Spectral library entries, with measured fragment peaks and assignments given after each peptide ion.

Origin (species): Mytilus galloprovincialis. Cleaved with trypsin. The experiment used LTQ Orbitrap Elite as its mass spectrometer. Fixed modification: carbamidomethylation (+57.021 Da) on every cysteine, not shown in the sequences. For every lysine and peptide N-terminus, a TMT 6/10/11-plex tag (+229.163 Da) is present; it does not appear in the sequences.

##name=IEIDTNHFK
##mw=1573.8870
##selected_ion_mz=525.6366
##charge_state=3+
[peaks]
110.071;999 <Imm-H>
120.081;140 <Imm-F>
136.075;54
141.102;126
143.118;69
147.113;48
167.092;71
169.097;54
175.119;54
183.149;33
186.124;64
188.160;47
190.061;36
196.521;22
199.071;37
199.180;28
201.122;32
207.087;26
211.143;24
215.139;48
218.056;95
218.378;22
225.461;23
226.295;23
229.118;45
230.170;671 <intact tag>
235.083;35
248.180;42
251.247;619
253.254;611
255.261;644
257.255;291
259.262;222
259.274;882
259.689;25
285.135;33
285.836;26
287.369;25
300.656;40
308.135;25
315.259;136 <a1+>
342.252;25
343.254;163 <b1+>
343.739;31
351.311;42
359.251;26 <y1-NH3+>
376.275;509 <y1+>
390.056;26
391.282;27
409.651;26
427.419;27
441.126;40
444.270;25
444.300;86 <a2+>
472.296;407 <b2+>
514.352;75
523.118;31
523.343;647 <y2+>
533.327;50
549.227;32
557.387;66 <a3+>
563.683;32
571.272;41
574.003;30
575.306;163
585.381;92 <b3+>
660.406;33 <y3+>
700.408;586 <b4+>
741.392;36
773.245;34
773.460;50 <a5+>
788.439;54
801.456;132 <b5+>
831.219;35
887.502;54 <a6+>
893.788;39
897.484;47 <b6-H2O+>
915.492;164 <b6+>
932.451;42
1070.712;44
1117.530;39
1232.788;41
1282.482;48
1468.110;49
Est. probability: 99%